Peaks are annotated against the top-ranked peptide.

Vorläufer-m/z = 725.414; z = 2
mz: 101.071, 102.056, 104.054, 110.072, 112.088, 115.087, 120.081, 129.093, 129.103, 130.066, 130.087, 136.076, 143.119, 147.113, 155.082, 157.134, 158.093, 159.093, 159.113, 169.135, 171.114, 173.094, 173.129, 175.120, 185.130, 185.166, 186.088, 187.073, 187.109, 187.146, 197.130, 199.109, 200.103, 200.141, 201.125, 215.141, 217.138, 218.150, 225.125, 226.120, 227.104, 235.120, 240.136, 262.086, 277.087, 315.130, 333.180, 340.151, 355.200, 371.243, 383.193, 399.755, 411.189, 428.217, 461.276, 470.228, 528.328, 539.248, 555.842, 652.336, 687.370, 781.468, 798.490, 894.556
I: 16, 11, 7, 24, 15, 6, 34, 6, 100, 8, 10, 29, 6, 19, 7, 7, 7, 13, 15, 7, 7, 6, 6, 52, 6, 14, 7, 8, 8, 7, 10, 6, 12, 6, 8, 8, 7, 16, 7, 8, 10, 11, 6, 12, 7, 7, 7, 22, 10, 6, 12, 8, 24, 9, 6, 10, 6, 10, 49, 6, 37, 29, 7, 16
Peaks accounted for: 175.120 y_1 | 555.842 y_10^2 | 781.468 y_7-17 | 411.189 b_4 | 340.151 b_3 | 101.071 imm Q | 894.556 y_8-17 | 112.088 imm R-17 | 383.193 a_4 | 539.248 b_5 | 355.200 internal GPVT | 197.130 a_2 | 428.217 internal LDAQ | 399.755 y_7^2 | 315.130 internal DAQ | 798.490 y_7 | 225.125 b_2 | 158.093 y_1-17 | 652.336 b_6 | 371.243 y_6^2 | 528.328 y_4-17
ID: [Gln->pyro-Glu]-QLDAQLGPVTLRR [99%]
Elemental formula: C63H108N20O19
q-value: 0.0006
Neutral mass: 1448.813 Da
Residues the ladder does not order: Q1-L2, P8-R12

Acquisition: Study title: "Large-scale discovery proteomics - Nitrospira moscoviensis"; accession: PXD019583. Biological source: Nitrospira moscoviensis. Conditions of this sample: strain: M-1; genome: NZ_CP011801.1; material: cells; medium: NOB mineral salts medium with nitrite; setting: membrane bioreactor, steady state; extract: membrane protein fraction (DDM solubilised). The digest was prepared with trypsin. Source instrument: Q Exactive.